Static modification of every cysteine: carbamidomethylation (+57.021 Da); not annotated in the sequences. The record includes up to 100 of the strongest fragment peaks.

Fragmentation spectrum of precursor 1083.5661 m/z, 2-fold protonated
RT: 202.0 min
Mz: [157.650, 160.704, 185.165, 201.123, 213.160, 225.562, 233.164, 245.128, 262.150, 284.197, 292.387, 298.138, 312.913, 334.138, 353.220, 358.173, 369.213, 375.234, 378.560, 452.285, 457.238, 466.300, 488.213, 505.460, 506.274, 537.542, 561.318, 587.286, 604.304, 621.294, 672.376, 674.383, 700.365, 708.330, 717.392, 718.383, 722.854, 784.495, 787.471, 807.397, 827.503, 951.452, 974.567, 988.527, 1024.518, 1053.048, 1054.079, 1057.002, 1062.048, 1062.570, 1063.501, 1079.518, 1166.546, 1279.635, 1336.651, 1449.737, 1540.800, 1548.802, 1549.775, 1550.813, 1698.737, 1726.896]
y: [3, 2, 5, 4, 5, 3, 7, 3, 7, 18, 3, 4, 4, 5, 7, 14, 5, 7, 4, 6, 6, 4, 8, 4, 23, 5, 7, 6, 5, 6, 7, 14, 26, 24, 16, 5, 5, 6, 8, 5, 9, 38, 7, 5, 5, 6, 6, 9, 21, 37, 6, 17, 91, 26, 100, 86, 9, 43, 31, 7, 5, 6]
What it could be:
1. (carb)-IFGEKVLGLSQGSVSDMLSR, secure, 99%
Modifications: carbamylation on the N-terminus | Monoisotopic mass: 2165.1151 Da | Explained intensity: 63% | Bonds covered: 13 of 19 | Stretches of unproven order: I1-K5, G12-S13, S19-R20
Fragment ions: y2 +SR 262.15, y3 +L 375.23, y4 +M 506.27, y5 +D 621.29, y6 +S 708.33, y7 +V 807.40, y9 +GS 951.45, y10 +Q 1079.52, y11 +S 1166.55, y12 +L 1279.64, y13 +G 1336.65, y14 +L 1449.74, y15 +V 1548.80, b6 717.39, b6-17 700.37, internal VL-28 185.17, internal LS 201.12, internal VL 213.16, internal LGL 284.20, internal FGE 334.14

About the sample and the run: Species: Homo sapiens. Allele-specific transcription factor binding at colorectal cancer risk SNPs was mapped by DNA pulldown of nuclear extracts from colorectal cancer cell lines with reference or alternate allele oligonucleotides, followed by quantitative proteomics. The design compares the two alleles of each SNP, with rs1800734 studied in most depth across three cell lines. Sample details: strain: LoVo. Proteolysis was carried out with trypsin. Fragmentation = HCD.